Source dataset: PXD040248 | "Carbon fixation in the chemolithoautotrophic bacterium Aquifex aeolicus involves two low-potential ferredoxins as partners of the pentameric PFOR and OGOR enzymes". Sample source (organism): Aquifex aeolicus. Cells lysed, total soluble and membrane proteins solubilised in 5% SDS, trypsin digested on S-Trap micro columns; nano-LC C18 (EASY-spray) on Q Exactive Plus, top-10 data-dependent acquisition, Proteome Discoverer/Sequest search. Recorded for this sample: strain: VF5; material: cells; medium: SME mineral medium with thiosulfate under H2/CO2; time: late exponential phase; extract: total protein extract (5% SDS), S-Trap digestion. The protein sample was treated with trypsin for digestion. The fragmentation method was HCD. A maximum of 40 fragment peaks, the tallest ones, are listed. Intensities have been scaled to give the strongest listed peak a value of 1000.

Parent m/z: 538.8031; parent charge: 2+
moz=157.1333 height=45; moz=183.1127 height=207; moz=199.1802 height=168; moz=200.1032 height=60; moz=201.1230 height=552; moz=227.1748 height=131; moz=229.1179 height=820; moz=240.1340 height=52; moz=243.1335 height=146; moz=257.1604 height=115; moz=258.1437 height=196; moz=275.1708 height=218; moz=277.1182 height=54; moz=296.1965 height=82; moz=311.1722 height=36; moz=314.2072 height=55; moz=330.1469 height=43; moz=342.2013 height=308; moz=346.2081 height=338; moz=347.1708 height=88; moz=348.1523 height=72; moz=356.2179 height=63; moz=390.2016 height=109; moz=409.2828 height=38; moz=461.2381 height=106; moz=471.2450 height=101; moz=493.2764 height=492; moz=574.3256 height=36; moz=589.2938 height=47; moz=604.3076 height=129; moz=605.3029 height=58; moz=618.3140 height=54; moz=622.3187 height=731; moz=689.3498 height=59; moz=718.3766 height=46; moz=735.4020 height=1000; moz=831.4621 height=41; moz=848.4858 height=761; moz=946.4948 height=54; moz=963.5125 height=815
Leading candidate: IDILEFAQK (0.99)
Modifications: none; Molecular formula: C50H81N11O15; Calculated mass: 1075.5914 Da; Precursor mass error: +0.3 ppm; Backbone bonds with an ion: 7 of 8; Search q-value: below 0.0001; Source protein: Large ribosomal subunit protein uL23 (rplW, O66433); Taxon: Aquifex aeolicus; Measured neutral mass: 1075.592 Da
Peak assignments: 735.4020 y6, 229.1179 b2, 963.5125 y8, 848.4858 y7, 622.3187 y5, 201.1230 a2, 493.2764 y4, 346.2081 y3, 342.2013 b3, 275.1708 y2, 258.1437 y2-17, 199.1802 int IL-28, 243.1335 int LE, 227.1748 int IL, 604.3076 y5-18, 257.1604 y2-18, 390.2016 int LEF, 461.2381 int LEFA, 471.2450 int DILE, 347.1708 int FAQ, 348.1523 int EFA, 356.2179 int ILE, 200.1032 int AQ, 314.2072 a3, 946.4948 y8-17, 277.1182 int EF, 718.3766 y6-17, 330.1469 int EFA-18, 831.4621 y7-17